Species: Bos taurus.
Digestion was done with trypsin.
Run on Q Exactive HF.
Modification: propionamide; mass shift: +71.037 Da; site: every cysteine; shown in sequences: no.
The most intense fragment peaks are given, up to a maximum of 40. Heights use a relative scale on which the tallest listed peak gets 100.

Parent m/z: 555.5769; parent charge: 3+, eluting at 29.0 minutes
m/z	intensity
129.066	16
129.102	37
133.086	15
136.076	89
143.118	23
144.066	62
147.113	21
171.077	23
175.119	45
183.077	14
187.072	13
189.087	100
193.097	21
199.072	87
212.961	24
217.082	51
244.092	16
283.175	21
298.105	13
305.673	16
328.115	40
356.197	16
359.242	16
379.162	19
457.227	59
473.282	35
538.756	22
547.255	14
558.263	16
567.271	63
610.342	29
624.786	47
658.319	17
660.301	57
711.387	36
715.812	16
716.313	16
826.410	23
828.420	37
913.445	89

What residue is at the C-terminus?
Arginine [R].

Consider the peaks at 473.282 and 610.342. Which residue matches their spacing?
Observed 137.060, residue mass 137.059, matched to histidine (H).

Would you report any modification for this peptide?
No.

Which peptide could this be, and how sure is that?
DTEADGYSDTHNALR
Confidence: 0.99

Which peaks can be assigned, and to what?
- 175.119: y1
- 359.242: y3
- 473.282: y4
- 610.342: y5
- 305.673: y5 2+
- 711.387: y6
- 356.197: y6 2+
- 826.410: y7
- 913.445: y8
- 457.227: y8 2+
- 538.756: y9 2+
- 567.271: y10 2+
- 624.786: y11 2+
- 660.301: y12 2+
- 217.082: b2
- 558.263: y10-H2O 2+
- 715.812: y13-H2O 2+
- 716.313: y13-NH3 2+
- 199.072: b2-H2O
- 328.115: b3-H2O
- 189.087: a2
- 187.072: int AD
- 244.092: int ADG
- 136.076: immonium Y

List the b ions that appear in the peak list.
b2.

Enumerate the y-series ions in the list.
y1, y3, y4, y5, y6, y7, y8, y9, y10, y11 and y12.

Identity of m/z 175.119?
The m/z 175.119 peak is y1, meaning the last residue (R), charge 1+.

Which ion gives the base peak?
m/z 189.087 = a2; the first 2 residues (DT), charge 1+, minus CO.